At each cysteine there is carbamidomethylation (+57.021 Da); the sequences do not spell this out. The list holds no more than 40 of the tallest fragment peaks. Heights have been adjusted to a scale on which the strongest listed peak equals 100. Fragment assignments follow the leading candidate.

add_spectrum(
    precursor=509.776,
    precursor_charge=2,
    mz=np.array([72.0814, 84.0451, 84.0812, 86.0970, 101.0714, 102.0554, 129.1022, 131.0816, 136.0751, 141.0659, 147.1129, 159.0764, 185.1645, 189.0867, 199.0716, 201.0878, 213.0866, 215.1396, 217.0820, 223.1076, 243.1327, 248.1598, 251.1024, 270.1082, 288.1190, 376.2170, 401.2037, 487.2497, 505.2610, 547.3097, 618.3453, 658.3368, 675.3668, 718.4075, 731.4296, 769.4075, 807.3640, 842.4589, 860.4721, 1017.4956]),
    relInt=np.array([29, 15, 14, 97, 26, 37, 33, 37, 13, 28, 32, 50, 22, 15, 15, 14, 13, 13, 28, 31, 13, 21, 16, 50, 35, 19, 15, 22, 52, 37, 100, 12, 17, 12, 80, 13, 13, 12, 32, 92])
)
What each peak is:
  147.1129 y1
  248.1598 y2
  376.2170 y3
  505.2610 y4
  618.3453 y5
  731.4296 y6
  860.4721 y7
  159.0764 b2
  288.1190 b3
  401.2037 b4
  129.1022 y1-H2O
  487.2497 y4-H2O
  842.4589 y7-H2O
  141.0659 b2-H2O
  270.1082 b3-H2O
  131.0816 a2
  189.0867 internal SQ(+0.98)-CO
  199.0716 internal SQ(+0.98)-H2O
  215.1396 internal Q(+0.98)L-CO
  217.0820 internal SQ(+0.98)
  243.1327 internal Q(+0.98)L
  84.0451 immonium E-H2O
  84.0812 immonium K-NH3
  86.0970 immonium L/I
  101.0714 immonium Q
  102.0554 immonium E
Possible sequences:
1) ASQ(+0.98)LLEQTK: 0.99
Molecular formula: C43H75N11O17
Calculated mass: 1017.5342 Da
Neutral mass: 1017.537 Da

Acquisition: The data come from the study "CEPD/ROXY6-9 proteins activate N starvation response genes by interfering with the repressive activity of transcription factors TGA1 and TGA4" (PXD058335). Sample origin: Arabidopsis thaliana. Sample details: strain: Col-0; material: root; treatment: biotin 150 µM, 1 h; extract: streptavidin pull-down of biotinylated proteins. Cleavage enzyme: trypsin. Note that the instrument was Q Exactive HF. Fragment m/z values are singly charged equivalents where a charge could be assigned, and as recorded otherwise.